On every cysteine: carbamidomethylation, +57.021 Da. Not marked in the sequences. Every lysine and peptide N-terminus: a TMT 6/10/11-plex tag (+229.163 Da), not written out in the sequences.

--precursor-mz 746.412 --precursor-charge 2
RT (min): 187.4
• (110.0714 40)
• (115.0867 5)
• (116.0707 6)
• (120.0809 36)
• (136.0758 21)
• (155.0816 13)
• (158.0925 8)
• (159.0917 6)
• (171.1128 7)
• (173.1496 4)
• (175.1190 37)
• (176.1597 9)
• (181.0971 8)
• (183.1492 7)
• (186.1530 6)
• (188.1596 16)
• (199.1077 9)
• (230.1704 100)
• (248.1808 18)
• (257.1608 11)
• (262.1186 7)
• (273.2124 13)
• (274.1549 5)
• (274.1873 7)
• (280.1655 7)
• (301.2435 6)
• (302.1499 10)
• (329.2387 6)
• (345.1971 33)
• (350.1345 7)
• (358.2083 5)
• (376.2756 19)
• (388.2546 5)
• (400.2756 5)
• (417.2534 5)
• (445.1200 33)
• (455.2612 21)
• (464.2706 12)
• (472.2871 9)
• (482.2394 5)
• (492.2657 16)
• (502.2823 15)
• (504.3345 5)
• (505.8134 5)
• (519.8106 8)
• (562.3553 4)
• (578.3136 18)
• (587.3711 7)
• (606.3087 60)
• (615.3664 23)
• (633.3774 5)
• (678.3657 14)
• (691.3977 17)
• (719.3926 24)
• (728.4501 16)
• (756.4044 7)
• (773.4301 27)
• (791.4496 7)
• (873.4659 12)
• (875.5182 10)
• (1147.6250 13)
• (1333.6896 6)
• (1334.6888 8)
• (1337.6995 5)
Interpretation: DFNIPGFPTVR 0.99
Formula: C67[13C]4H107N16[15N]O18
Monoisotopic mass: 1490.8085 Da
Share of listed intensity explained: 53%
Bonds covered: 8 of 10
Protein: Sulfhydryl oxidase 1 (QSOX1, O00391)
Residues: 112-122
Organism: Homo sapiens
Measured neutral mass: 1490.809 Da
Residues whose order the peaks leave open: P5-G6, P8-T9
Fragment annotation: imm(F) 120.0809; y1-NH3 158.0925; y1 175.1190; intact tag 230.1704; y2-NH3 257.1608; y2 274.1873; int. PGF 302.1499; b1 345.1971; y3-NH3 358.2083; y4-NH3 455.2612; a2 464.2706; y4 472.2871; b2 492.2657; a3 578.3136; b3 606.3087; a4 691.3977; b4 719.3926; y7-NH3 756.4044; y7 773.4301; b6 873.4659; y10 1147.6250

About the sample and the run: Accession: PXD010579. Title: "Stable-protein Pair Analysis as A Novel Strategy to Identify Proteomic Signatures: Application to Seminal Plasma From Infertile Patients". Derived from Homo sapiens. Proteolysis was carried out with trypsin. Spectra were acquired by HCD fragmentation; the instrument was LTQ Orbitrap Velos.